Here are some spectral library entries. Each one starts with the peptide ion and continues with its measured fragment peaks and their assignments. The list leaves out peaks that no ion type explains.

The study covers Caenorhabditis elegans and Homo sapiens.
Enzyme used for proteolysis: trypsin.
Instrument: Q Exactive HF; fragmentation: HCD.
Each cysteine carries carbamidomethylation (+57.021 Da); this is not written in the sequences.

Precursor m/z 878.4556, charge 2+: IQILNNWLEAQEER
175.119	171 y1
199.179	42 internal-IL-CO
214.155	69 a2
225.122	155 b2-NH3
227.174	42 internal-IL
228.134	71 internal-LN
242.149	999 b2
304.160	101 y2
341.220	44 internal-ILN
355.232	282 b3
433.206	57 y3
561.266	44 y4
632.300	238 y5
761.339	234 y6
874.425	269 y7
1060.501	153 y8
1174.552	159 y9
1271.559	60 y10-NH3
1288.591	315 y10
1401.661	265 y11
1514.754	179 y12
How sure: 99%

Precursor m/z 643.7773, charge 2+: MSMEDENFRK
104.053	999 imm. M
129.102	355 y1-H2O
130.086	198 y1-NH3
147.113	234 y1
191.085	536 a2
201.068	153 b2-H2O
219.079	431 b2
261.090	99 internal-ME
332.108	143 b3-H2O
564.317	190 y4
693.363	249 y5
791.370	85 y6-NH3
808.393	367 y6
919.426	102 y7-H2O
937.433	320 y7
1068.481	165 y8
1155.511	199 y9
How sure: 99%